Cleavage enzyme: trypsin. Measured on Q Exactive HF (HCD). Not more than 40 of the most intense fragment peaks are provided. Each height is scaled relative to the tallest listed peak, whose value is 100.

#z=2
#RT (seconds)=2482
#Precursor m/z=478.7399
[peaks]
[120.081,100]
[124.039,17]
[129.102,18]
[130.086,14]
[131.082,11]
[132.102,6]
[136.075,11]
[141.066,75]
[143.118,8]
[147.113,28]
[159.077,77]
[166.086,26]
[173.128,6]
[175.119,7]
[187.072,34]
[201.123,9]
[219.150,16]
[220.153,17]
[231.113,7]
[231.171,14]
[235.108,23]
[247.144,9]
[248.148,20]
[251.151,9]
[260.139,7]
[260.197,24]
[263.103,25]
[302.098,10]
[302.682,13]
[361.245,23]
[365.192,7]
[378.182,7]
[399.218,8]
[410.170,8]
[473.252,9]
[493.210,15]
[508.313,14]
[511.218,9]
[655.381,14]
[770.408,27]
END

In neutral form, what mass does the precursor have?
955.465 Da [(m/z − 1.00728) × 2].

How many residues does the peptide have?
A total of 8 residues.

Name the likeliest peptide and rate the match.
GEDFFTLK - 99%

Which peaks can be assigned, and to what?
120.08 is immonium F | 129.10 is y1-H2O | 130.09 is y1-NH3 | 147.11 is y1 | 159.08 is a2 | 187.07 is b2 | 235.11 is int DF-CO | 260.20 is y2 | 263.10 is int DF | 302.10 is b3 | 361.25 is y3 | 410.17 is int DFF | 508.31 is y4 | 511.22 is int DFFT | 655.38 is y5 | 770.41 is y6

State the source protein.
UDP-glucuronosyltransferase 1-2 (Ugt1a2, P70691), residues 70 to 77.

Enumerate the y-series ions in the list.
y1, y2, y3, y4, y5 and y6.

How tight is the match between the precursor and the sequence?
Taking 478.7398 as the calculated m/z, the error equals +0.2 ppm.